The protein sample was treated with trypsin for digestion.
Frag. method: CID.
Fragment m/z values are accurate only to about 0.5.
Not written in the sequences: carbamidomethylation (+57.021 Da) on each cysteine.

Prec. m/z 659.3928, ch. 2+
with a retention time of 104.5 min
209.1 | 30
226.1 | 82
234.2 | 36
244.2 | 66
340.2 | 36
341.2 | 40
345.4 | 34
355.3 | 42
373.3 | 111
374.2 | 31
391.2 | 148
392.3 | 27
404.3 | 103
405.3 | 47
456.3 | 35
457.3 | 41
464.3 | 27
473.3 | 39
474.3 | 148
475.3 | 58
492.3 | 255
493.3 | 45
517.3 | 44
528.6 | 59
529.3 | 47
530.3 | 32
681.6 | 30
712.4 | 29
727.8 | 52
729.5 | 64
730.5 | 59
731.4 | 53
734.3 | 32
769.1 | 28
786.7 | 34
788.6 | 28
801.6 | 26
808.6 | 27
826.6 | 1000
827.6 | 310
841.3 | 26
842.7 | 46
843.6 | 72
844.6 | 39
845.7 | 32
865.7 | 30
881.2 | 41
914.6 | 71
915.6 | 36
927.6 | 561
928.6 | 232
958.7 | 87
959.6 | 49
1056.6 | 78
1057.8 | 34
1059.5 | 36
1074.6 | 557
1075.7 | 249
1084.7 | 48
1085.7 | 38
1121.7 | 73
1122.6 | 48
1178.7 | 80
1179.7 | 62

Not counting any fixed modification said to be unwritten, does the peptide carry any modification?
None to report.

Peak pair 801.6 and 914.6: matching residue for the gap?
Measured gap 113.0 versus residue mass 113.1: a match to leucine or isoleucine (L/I).

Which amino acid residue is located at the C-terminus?
Lysine [K].

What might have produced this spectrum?
DKFTPVLIGISK, probability 99%

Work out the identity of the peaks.
826.6	y(8)
927.6	y(9)
1074.6	y(10)
827.6	y(8) 13C
492.3	b(4)
1075.7	y(10) 13C
928.6	y(9) 13C
391.2	b(3)
474.3	b(4)-H2O
373.3	b(3)-H2O
404.3	y(4)
226.1	b(2)-H2O
914.6	b(8)
244.2	b(2)
729.5	y(7)
1084.7	b(10)
493.3	b(4) 13C
517.3	y(5)
1085.7	b(10) 13C
915.6	b(8) 13C
234.2	y(2)
808.6	y(8)-H2O
392.3	b(3) 13C
801.6	b(7)

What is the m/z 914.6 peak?
The peak at m/z 914.6 is assigned to b(8), which represents the first 8 residues (DKFTPVLI), charge 1+.

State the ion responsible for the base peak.
m/z 826.6, ion y(8), the last 8 residues (PVLIGISK), charge 1+.

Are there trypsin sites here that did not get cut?
Yes: after K2 (1 in all).